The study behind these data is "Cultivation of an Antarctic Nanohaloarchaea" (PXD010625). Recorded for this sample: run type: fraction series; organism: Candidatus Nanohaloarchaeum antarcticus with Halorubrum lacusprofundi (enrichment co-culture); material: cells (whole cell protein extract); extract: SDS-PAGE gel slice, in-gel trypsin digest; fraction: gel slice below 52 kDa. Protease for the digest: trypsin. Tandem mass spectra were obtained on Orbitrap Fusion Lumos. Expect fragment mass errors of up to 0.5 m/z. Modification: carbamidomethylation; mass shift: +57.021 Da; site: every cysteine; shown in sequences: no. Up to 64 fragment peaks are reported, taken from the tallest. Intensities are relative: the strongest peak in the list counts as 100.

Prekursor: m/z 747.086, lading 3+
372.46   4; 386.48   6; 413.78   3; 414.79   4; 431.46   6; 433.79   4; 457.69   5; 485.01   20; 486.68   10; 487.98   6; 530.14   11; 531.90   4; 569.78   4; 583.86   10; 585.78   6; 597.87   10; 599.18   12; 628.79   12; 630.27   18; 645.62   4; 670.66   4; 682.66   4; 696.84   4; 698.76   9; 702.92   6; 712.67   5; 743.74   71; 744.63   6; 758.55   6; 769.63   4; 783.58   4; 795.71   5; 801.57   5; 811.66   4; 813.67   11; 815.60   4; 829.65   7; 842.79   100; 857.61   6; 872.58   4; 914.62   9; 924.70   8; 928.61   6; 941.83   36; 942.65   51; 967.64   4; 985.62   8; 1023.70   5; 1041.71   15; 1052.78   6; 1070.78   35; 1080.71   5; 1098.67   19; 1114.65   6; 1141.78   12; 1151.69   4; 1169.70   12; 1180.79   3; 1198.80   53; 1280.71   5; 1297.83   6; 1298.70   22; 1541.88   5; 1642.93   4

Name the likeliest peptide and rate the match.
AILDALTDEVGAEVVDVVAVIK
Confidence: 99%

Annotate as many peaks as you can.
y6 = 628.79, y7 = 743.74, y7^2 = 372.46, y8 = 842.79, y9 = 941.83, y10 = 1070.78, y11 = 1141.78, y12 = 1198.80, y13 = 1297.83, y15 = 1541.88, y16 = 1642.93, b7 = 698.76, b8 = 813.67, b9 = 942.65, b10 = 1041.71, b11 = 1098.67, b12 = 1169.70, b13 = 1298.70, y10-H2O = 1052.78, b8-H2O = 795.71, b10-H2O = 1023.70, b11-H2O = 1080.71, b12-H2O = 1151.69, y7 iso1 = 744.63

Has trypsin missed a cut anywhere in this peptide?
Missed sites: 0.

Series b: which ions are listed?
b7, b8, b9, b10, b11, b12 and b13.

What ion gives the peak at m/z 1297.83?
The peak at m/z 1297.83 is y13: the last 13 residues (VGAEVVDVVAVIK), charge 1+.

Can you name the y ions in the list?
y6, y7, y8, y9, y10, y11, y12, y13, y15 and y16.